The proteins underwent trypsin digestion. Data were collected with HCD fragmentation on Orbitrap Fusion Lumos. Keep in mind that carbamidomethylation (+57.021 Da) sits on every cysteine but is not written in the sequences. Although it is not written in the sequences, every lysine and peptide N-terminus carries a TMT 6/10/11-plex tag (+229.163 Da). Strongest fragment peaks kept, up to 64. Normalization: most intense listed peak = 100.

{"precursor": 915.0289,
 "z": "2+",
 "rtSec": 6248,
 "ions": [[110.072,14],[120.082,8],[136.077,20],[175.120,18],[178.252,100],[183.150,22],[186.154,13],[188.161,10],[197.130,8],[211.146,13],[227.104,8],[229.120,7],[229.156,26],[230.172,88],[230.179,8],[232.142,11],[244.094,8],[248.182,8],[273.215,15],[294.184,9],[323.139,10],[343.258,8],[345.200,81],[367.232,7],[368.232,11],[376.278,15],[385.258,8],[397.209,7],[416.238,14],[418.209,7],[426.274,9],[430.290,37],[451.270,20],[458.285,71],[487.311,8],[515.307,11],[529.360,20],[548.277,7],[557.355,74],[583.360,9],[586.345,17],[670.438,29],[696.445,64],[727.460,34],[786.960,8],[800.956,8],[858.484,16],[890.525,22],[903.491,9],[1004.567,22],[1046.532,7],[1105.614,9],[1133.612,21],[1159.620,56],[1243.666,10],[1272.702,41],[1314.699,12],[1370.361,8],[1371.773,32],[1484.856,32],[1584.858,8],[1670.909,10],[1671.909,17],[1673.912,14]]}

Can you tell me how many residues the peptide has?
Length: 14 residues.

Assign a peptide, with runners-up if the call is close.
DLVLGYNEPLTRPL (prob. 0.99)

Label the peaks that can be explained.
136.077,imm(Y)
211.146,y2-H2O
227.104,internal-EP
229.156,y2
230.172,whole tag
244.094,internal-NE
345.200,b1
368.232,y3-NH3
385.258,y3
430.290,a2
458.285,b2
529.360,a3
557.355,b3
670.438,b4
696.445,y6
727.460,b5
800.956,b12 2+
890.525,b6
1004.567,b7
1105.614,a8
1133.612,b8
1159.620,y10
1272.702,y11
1371.773,y12
1484.856,y13

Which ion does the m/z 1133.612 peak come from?
That peak, m/z 1133.612, is b8: the first 8 residues (DLVLGYNE), charge 1+.

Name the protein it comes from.
ABC transporter related (Dhaf_3134, B8G096), residues 330 to 343.